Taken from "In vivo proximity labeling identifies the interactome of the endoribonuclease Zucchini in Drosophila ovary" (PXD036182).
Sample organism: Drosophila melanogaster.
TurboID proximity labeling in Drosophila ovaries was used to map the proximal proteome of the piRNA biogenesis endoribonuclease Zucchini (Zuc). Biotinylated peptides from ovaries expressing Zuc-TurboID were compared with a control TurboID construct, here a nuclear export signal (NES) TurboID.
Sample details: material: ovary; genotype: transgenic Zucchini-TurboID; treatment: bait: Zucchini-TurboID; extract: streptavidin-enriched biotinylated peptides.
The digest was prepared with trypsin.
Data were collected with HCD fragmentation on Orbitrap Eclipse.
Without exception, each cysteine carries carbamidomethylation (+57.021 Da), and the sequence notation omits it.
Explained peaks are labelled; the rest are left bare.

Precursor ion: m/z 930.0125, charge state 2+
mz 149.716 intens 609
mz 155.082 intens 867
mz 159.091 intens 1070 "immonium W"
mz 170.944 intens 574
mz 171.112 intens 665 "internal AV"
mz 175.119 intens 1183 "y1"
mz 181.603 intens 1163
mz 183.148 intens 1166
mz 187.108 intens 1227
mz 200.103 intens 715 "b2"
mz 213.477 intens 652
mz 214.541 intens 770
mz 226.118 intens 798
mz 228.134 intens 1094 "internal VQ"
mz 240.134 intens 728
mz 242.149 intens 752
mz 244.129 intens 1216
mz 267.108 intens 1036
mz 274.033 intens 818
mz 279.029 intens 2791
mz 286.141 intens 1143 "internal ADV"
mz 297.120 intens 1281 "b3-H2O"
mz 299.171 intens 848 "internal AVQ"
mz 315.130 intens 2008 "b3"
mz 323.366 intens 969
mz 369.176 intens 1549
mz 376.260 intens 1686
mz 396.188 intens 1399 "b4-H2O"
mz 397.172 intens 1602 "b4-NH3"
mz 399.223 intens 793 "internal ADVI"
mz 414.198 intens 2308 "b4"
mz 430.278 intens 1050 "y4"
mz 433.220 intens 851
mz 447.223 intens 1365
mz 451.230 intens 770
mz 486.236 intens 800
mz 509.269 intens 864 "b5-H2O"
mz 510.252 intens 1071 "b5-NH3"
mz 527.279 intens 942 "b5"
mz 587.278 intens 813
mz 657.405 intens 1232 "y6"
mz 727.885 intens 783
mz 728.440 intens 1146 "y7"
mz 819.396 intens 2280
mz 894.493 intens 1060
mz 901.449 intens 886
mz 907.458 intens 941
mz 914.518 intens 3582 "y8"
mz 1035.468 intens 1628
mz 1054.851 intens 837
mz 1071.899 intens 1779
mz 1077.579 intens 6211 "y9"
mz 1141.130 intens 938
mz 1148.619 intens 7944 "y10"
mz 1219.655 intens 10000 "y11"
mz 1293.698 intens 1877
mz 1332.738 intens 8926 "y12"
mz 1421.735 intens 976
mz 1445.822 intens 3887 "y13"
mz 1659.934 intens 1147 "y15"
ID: QADVILAAYWAVQAALR [99%]
PTMs: none
Precursor error: +0.2 ppm
Bond coverage: 12 of 16
Observed mass: 1858.010 Da